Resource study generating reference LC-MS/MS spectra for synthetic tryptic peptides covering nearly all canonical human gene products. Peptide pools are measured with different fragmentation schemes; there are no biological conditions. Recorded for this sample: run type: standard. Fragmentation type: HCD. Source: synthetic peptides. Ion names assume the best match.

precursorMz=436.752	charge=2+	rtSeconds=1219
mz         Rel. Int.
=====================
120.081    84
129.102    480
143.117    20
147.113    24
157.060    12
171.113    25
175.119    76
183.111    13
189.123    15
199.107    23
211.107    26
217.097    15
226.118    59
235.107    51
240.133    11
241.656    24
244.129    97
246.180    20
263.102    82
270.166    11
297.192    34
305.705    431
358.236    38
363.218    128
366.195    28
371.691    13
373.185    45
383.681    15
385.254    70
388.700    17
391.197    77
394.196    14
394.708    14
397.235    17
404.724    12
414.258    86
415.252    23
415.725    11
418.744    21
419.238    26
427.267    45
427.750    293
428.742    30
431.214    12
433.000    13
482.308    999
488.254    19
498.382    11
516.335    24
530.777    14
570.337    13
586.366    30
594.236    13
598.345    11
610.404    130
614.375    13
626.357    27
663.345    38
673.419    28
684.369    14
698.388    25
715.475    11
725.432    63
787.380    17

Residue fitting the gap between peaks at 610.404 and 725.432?
The difference is 115.028, which corresponds to aspartate (D), residue mass 115.027.

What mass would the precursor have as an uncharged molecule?
The neutral mass is 871.489 Da, from (m/z − 1.00728) × 2.

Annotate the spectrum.
ion	m/z
immonium F	120.081
y(1)	175.119
a(2)	235.107
y(4)^2	241.656
internal-DK	244.129
b(2)	263.102
y(5)-NH3^2	297.192
y(5)^2	305.705
y(6)^2	363.218
b(3)-H2O	373.185
y(3)	385.254
b(3)	391.197
parent-H2O^2	427.750
y(4)	482.308
b(4)	488.254
y(5)	610.404
b(6)	698.388
y(6)	725.432

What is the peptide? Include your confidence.
FDKPPLR, probability 95%

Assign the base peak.
Ion y(4) is the peak at m/z 482.308: the last 4 residues (PPLR), charge 1+.

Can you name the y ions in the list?
y1, y3, y4, y5 and y6.